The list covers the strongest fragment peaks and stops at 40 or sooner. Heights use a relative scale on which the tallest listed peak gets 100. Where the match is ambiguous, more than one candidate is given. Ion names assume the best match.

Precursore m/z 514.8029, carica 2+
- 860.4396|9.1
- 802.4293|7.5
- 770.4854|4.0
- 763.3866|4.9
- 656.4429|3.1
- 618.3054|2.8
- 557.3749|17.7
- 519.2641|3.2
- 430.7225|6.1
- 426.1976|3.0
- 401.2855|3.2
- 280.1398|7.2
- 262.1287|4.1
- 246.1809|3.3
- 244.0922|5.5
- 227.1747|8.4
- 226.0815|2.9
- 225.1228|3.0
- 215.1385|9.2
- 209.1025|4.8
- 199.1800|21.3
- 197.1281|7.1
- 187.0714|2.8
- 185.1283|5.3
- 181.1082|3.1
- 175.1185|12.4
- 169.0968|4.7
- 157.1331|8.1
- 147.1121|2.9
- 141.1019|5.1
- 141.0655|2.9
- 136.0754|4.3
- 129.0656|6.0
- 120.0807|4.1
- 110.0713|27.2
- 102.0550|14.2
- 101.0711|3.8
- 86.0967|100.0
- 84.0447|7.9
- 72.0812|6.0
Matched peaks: imm. V = 72.0812, imm. E-H2O = 84.0447, imm. L/I = 86.0967, imm. E = 102.0550, y1 = 147.1121, internal LA-CO = 157.1331, internal LA = 185.1283, a2 = 199.1800, internal EN-H2O = 226.0815, b2 = 227.1747, internal EN = 244.0922, y2 = 246.1809, y5 = 618.3054, y7 = 802.4293
Plausible peptides: {"LLALENEVK": "moderate", "AGENVGVLLR isolated at M+1": "very weak"}
More than one peptide fits the precursor and some of the fragments.
Neutral mass: 1027.591 Da

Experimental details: The digesting enzyme was trypsin. MS2 fragmentation method: HCD.